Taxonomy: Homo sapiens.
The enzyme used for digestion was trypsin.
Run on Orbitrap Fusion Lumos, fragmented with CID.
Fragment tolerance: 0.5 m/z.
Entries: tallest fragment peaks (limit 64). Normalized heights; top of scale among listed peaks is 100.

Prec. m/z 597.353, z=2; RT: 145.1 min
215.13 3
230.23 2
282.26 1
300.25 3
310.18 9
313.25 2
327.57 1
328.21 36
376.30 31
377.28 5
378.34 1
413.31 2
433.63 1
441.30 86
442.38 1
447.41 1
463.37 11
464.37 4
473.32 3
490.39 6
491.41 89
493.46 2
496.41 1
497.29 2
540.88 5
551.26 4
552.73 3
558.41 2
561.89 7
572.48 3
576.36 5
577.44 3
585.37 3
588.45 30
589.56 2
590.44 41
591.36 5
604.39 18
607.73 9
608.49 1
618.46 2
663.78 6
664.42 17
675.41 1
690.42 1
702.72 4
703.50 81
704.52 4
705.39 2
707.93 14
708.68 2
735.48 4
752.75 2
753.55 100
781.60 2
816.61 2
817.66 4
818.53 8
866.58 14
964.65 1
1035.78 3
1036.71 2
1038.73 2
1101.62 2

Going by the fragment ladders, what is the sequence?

The precursor's neutral mass is 1192.691 Da, given m/z 597.353 and charge 2+.

We read the y series from the C-terminus, starting from water plus a proton (19.018):
y1 376.30: +357.28 = K(+229.16)
y2 491.41: +115.11 = D
y3 590.44: +99.03 = V
y4 753.55: +163.11 = Y
y5 866.58: +113.03 = L/I
Between the last y ion and the whole peptide (MH+): 327.12 = a gap (residues unknown)

b series, N-terminal residue first, counted from a proton (1.007):
b2 215.13: +214.12 = possibly D + V, or L/I + T (order not shown)
b3 328.21: +113.08 = L/I
b4 441.30: +113.09 = L/I
b5 604.39: +163.09 = Y
b6 703.50: +99.11 = V
b7 818.53: +115.03 = D
What remains between the final b ion and the whole peptide (MH+, less water)? 357.16 = K(+229.16)

These steps get as far as <gap 214.12>LLYVDK(tmt), leaving the gaps open. Read L as L or I.

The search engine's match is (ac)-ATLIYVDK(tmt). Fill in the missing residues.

214.12 Da is (ac)-AT, whose residues add up to 214.095.
The whole peptide comes to 1192.691 Da, against 1192.691 measured.

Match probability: 0.99
Peak labels: 215.13 is b2 | 300.25 is a3 | 310.18 is b3-H2O | 328.21 is b3 | 376.30 is y1 | 413.31 is a4 | 441.30 is b4 | 442.38 is b4 M+1 | 473.32 is y2-H2O | 490.39 is y6++ | 491.41 is y2 | 540.88 is y7++ | 572.48 is y3-H2O | 576.36 is a5 | 588.45 is precursor-H2O++ | 590.44 is y3 | 591.36 is y3 M+1 | 604.39 is b5 | 703.50 is b6 | 704.52 is b6 M+1 | 735.48 is y4-H2O | 753.55 is y4 | 818.53 is b7 | 866.58 is y5